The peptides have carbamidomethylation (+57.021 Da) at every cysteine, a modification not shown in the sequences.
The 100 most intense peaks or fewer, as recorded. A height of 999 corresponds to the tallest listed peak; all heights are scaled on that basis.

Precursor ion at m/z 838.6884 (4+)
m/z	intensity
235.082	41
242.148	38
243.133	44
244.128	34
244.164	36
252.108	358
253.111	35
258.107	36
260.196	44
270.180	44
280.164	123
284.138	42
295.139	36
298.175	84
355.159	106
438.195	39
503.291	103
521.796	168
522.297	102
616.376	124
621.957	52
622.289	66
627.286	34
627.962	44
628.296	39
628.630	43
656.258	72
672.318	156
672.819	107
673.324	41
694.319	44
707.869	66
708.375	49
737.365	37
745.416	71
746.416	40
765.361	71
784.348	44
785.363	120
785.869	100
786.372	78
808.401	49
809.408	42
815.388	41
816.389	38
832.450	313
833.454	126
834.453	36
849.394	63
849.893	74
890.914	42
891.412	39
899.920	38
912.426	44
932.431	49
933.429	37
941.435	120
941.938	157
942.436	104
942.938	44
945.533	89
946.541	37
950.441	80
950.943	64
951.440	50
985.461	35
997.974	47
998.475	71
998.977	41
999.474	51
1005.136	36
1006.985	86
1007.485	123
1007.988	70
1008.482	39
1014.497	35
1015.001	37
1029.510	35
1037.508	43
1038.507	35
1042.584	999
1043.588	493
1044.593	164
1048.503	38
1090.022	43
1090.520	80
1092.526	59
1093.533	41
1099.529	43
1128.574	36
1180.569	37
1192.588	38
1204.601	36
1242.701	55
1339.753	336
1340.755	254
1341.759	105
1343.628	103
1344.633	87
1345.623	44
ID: HNPCFKPWLYPEQTTLPSIPLSELSIQR (confident)
Modified residues: only the fixed ones
Theoretical neutral mass: 3350.7122 Da
Error: +3.7 ppm
Explained intensity: 81%
Backbone bonds with an ion: 17 of 27
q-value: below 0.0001
Protein's organism: Sparus aurata
Precursor neutral mass: 3350.724 Da
Residues the ladder does not order: H1-N2, P3-F5, P7-L9, P11-E12, S18-I19, S25-R28
Fragment assignments: b2-NH3 at 235.08, internal IQ at 242.15, internal EL at 243.13, b2 at 252.11, b2 M+1 at 253.11, internal EQ at 258.11, internal LPS-H2O at 280.16, internal PW at 284.14, internal LPS at 298.18, internal PEQ at 355.16, y4 at 503.29, y9++ at 521.80, y9++ M+1 at 522.30, y5 at 616.38, b5 at 656.26, b10++ at 672.32, b10++ M+1 at 672.82, b10++ M+2 at 673.32, y6 at 745.42, y6 M+1 at 746.42, b6 at 784.35, b12++ at 785.36, b12++ M+1 at 785.87, b12++ M+2 at 786.37, y7 at 832.45, y7 M+1 at 833.45, y7 M+2 at 834.45, b13++ at 849.39, b13++ M+1 at 849.89, b14-H2O++ at 890.91, b14-H2O++ M+1 at 891.41, b14++ at 899.92, b15-H2O++ at 941.44, b15-H2O++ M+1 at 941.94, b15-H2O++ M+2 at 942.44, b15-H2O++ M+3 at 942.94, y8 at 945.53, y8 M+1 at 946.54, b15++ at 950.44, b15++ M+1 at 950.94, b15++ M+2 at 951.44, b16-H2O++ at 997.97, b16-NH3++ at 998.48, b16-NH3++ M+1 at 998.98, b16-NH3++ M+2 at 999.47, b16++ at 1006.99, b16++ M+1 at 1007.49, b16++ M+2 at 1007.99, b16++ M+3 at 1008.48, y9 at 1042.58, y9 M+1 at 1043.59, y9 M+2 at 1044.59, b18-H2O++ at 1090.02, b18-NH3++ at 1090.52, b9 at 1180.57, y11 at 1242.70, y12 at 1339.75, y12 M+1 at 1340.76, y12 M+2 at 1341.76, b10 at 1343.63, b10 M+1 at 1344.63

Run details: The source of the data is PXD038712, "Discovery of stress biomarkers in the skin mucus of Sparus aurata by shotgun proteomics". Taxon: Sparus aurata. The sample: material: skin mucus; treatment: hypoxia. Proteins were digested with trypsin. Which instrument? Q Exactive.